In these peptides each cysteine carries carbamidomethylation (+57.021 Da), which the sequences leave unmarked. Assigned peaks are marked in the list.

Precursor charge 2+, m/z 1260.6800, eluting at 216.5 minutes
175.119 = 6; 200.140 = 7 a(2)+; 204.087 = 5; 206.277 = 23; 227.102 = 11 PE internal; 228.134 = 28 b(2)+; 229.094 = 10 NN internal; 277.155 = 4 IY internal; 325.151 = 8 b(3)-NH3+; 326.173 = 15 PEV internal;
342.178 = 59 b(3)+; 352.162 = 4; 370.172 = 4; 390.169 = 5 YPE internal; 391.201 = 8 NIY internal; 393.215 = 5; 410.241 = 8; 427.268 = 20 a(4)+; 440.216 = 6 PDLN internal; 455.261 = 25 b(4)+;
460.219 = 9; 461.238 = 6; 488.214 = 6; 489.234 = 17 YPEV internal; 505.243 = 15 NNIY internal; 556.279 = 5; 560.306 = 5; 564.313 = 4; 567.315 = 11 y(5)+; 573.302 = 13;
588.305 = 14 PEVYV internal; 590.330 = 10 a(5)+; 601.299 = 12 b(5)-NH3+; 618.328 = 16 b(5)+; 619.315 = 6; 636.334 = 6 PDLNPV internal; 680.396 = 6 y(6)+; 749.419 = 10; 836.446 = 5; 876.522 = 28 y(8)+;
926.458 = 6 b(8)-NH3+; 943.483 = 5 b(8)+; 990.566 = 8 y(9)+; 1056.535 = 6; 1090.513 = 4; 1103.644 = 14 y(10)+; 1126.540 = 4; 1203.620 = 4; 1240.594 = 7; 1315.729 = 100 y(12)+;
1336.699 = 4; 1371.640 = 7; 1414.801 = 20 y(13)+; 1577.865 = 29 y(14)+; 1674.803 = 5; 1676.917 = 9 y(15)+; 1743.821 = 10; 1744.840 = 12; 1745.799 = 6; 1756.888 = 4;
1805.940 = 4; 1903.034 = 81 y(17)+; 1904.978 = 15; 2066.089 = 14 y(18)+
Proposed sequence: LNNIYPEVYVPDLNPVISGYIK
Confidence: very high
Formula: C119H182N26O34
Monoisotopic mass: 2519.3312 Da
Precursor mass error: +5.7 ppm
Share of listed intensity explained: 74%
Backbone bonds with an ion: 13 of 21
Source protein: Polypeptide N-acetylgalactosaminyltransferase 3 (GALNT3, Q14435)
Protein positions: 489-510
Protein's organism: Homo sapiens
Precursor neutral mass: 2519.345 Da
Stretches of unproven order: L1-N2, P6-E7, P11-D12, P15-V16, S18-K22

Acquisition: Species of origin: Homo sapiens. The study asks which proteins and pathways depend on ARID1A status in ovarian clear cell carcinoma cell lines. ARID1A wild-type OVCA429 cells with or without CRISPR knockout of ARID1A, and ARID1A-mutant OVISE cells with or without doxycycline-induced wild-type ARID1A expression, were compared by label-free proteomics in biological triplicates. Sample details: strain: OVISE; material: cultured cells; genotype: ARID1A mutant with tet-inducible wild-type ARID1A; treatment: vehicle (DMSO); time: 96 h; medium: RPMI 1640 with 10% fetal calf serum. Fragmented using HCD.